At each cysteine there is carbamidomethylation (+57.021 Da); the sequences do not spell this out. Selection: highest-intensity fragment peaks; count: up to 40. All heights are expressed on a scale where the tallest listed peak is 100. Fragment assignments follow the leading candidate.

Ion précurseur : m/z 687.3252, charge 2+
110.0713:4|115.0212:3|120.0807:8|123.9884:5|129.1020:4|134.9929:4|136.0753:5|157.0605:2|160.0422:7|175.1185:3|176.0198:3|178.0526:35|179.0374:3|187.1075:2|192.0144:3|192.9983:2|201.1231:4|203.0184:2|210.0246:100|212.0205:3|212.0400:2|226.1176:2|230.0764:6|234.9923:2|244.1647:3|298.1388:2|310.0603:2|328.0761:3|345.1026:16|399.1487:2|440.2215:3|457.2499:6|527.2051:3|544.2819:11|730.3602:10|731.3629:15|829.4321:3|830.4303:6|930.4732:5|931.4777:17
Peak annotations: y1 = 175.1185, y4 = 457.2499, y5 = 544.2819, y6 = 730.3602, y7 = 829.4321, y8 = 930.4732, b2 = 230.0764, b3 = 345.1026, y4-17 = 440.2215, b3-17 = 328.0761, b5-18 = 527.2051
Proposed sequence: DNDVTVWSPQGR (confidence 0.99)
Modified residues: none
Chemical formula: C58H88N18O21
Calculated mass: 1372.6371 Da
Precursor mass error: -0.9 ppm
Matched intensity: 22%
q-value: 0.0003
Species: Homo sapiens
Measured neutral mass: 1372.636 Da
Cleavage: one end was not made by the enzyme
Stretches of unproven order: D1-N2, P9-G11

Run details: The sample material stems from Homo sapiens. Sample conditions: material: eccrine sweat; clinical group: healthy. Digestion was done with trypsin. Run on Q Exactive Plus. Peaks come from MaxQuant's processed lists, in which most multiply charged fragments are given as 1+.